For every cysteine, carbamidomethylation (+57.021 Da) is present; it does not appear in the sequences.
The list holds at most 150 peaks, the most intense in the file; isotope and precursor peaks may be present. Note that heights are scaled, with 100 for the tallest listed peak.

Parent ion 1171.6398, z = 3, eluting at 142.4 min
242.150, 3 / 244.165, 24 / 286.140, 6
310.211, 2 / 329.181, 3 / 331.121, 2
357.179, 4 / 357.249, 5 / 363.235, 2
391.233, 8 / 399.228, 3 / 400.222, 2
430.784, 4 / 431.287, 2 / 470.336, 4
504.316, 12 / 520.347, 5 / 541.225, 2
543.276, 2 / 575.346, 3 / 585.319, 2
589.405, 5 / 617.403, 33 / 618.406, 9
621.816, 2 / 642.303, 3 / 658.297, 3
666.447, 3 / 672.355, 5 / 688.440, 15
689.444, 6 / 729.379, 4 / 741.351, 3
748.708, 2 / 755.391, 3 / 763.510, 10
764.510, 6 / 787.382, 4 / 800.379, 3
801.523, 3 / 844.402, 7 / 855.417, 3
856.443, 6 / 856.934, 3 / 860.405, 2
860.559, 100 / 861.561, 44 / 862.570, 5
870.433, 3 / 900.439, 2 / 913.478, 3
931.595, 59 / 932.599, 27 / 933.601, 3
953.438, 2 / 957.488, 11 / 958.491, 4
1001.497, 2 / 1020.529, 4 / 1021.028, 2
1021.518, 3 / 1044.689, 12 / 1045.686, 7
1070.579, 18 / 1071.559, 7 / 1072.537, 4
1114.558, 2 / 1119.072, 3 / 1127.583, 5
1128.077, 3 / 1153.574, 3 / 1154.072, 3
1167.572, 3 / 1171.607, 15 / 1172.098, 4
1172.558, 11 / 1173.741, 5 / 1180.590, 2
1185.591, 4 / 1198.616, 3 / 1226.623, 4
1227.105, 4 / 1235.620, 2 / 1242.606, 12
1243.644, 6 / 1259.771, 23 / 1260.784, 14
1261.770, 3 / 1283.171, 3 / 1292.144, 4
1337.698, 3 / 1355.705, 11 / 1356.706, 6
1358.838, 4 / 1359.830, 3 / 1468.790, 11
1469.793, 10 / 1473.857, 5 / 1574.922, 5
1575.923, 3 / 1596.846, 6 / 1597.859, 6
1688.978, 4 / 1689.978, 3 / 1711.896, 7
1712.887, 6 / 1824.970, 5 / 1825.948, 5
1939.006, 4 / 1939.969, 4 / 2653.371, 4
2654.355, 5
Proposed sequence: AVDLSKDDLLGDILQDLNTDVSQIAPPPVLIPK
Certainty: secure
Modifications: none | Chemical formula: C157H262N38O52 | Calculated monoisotopic mass: 3511.9025 Da | Precursor mass error: -1.4 ppm | Matched intensity: 77% | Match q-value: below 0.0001 | Neutral mass: 3511.898 Da | Residues whose order the peaks leave open: A1-D3, S5-D7, S22-Q23, P28-V29, P32-K33
Identified fragments:
- int LQ, 242.150
- y(2), 244.165
- b(3), 286.140
- int PVL, 310.211
- int LNT, 329.181
- int LQD, 357.179
- y(3), 357.249
- int PPPV, 391.233
- b(4), 399.228
- int SQIA, 400.222
- y(8)++, 430.784
- y(8)++ M+1, 431.287
- y(4), 470.336
- int PPPVL, 504.316
- int PPVLI, 520.347
- int PPPVLI, 617.403
- int PPPVLI M+1, 618.406
- b(12)++, 621.816
- y(6), 666.447
- b(7), 729.379
- y(7), 763.510
- y(7) M+1, 764.510
- b(8), 844.402
- b(16)++, 856.443
- y(8), 860.559
- y(8) M+1, 861.561
- y(8) M+2, 862.570
- y(9), 931.595
- y(9) M+1, 932.599
- y(9) M+2, 933.601
- b(9), 957.488
- b(9) M+1, 958.491
- b(19)++, 1020.529
- b(19)++ M+1, 1021.028
- y(10), 1044.689
- y(10) M+1, 1045.686
- b(10), 1070.579
- b(21)-NH3++, 1119.072
- b(11), 1127.583
- b(23)-NH3++, 1226.623
- b(12), 1242.606
- y(12), 1259.771
- y(12) M+1, 1260.784
- b(24)-NH3++, 1283.171
- b(13)-H2O, 1337.698
- b(13), 1355.705
- b(13) M+1, 1356.706
- y(13), 1358.838
- y(13) M+1, 1359.830
- b(14), 1468.790
- b(14) M+1, 1469.793
- y(14), 1473.857
- y(15), 1574.922
- y(15) M+1, 1575.923
- b(15), 1596.846
- b(15) M+1, 1597.859
- y(16), 1688.978
- y(16) M+1, 1689.978
- b(16), 1711.896
- b(16) M+1, 1712.887
- b(17), 1824.970
- b(18), 1939.006
- b(25), 2653.371
- b(25) M+1, 2654.355

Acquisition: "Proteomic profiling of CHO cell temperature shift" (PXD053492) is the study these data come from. Sample from Cricetulus griseus. Sample details: strain: CHO-K1 (monoclonal antibody producing); material: cells; medium: SFM-II; treatment: 37 °C (no shift). The peptides result from digestion with trypsin. Spectra were acquired by HCD fragmentation; the instrument was Orbitrap Eclipse.